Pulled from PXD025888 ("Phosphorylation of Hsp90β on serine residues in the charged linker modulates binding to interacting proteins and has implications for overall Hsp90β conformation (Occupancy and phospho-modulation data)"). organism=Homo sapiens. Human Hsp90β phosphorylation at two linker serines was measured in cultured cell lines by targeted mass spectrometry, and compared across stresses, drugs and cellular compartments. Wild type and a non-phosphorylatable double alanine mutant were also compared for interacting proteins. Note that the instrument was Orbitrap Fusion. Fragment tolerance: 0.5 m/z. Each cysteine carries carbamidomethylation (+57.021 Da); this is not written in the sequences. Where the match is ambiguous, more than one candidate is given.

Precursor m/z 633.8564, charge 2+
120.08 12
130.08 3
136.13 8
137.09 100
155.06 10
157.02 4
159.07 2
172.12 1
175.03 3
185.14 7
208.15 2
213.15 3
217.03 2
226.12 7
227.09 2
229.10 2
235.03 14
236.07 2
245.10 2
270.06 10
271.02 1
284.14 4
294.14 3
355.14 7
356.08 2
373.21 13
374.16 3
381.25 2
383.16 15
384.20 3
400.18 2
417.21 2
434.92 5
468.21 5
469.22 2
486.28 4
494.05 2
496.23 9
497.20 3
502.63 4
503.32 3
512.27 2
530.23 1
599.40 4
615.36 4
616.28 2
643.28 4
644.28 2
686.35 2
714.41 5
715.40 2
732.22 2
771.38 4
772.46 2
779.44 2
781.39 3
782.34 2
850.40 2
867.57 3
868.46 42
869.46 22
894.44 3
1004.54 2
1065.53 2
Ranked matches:
* DFK[+8.0142]PGDLIFAK[+8.0142] (99%)
Formula: C48[13C]12H91N9[15N]4O16; Calculated mass: 1265.6991 Da; Error: -0.7 ppm; Cleavages seen: 9 of 10; From protein: PC4 and SFRS1-interacting protein (PSIP1, O75475); Position in protein: 4-14; Neutral mass: 1265.698 Da
Assignments: 120.08 [imm(F)]; 137.09 [y1-H2O]; 155.06 [y1]; 226.12 [y2]; 235.03 [a2]; 245.10 [b2-H2O]; 355.14 [y3-H2O]; 373.21 [y3]; 374.16 [y3 iso1]; 381.25 [b3-H2O]; 434.92 [y8²⁺]; 486.28 [y4]; 496.23 [b4]; 497.20 [b4 iso1]; 599.40 [y5]; 714.41 [y6]; 715.40 [y6 iso1]; 771.38 [y7]; 772.46 [y7 iso1]; 781.39 [b7]; 782.34 [b7 iso1]; 868.46 [y8]; 869.46 [y8 iso1]; 894.44 [b8]; 1004.54 [y9]